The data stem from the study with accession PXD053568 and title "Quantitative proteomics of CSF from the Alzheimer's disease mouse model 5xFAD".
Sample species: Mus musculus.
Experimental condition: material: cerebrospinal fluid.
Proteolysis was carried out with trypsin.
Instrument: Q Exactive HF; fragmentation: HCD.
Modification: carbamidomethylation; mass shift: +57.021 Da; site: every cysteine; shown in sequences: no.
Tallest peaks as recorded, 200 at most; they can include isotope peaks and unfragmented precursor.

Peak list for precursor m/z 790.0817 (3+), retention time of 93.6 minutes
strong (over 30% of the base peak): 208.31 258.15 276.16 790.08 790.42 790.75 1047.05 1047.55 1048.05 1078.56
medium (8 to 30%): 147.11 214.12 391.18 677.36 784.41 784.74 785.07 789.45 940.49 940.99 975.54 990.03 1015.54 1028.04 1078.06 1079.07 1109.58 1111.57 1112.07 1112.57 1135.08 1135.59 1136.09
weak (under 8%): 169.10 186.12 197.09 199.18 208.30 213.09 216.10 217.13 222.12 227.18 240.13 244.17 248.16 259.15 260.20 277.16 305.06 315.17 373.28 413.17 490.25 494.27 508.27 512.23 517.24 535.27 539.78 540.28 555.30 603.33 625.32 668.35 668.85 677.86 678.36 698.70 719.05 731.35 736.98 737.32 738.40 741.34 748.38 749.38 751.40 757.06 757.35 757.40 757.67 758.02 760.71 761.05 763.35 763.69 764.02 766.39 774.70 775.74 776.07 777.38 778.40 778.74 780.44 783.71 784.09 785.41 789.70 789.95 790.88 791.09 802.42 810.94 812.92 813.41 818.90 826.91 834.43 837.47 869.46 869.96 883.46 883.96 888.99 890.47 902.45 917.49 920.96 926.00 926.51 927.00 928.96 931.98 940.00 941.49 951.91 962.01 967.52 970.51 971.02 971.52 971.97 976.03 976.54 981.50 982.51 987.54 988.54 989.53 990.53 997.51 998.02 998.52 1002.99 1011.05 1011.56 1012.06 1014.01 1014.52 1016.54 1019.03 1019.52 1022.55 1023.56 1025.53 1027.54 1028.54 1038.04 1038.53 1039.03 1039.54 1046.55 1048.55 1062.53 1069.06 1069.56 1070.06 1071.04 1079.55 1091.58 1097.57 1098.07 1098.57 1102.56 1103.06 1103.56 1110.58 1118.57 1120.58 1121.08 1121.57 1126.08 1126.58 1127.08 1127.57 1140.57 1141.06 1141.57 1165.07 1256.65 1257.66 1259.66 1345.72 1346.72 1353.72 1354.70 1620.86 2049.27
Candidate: no confident match
Observed mass: 2367.223 Da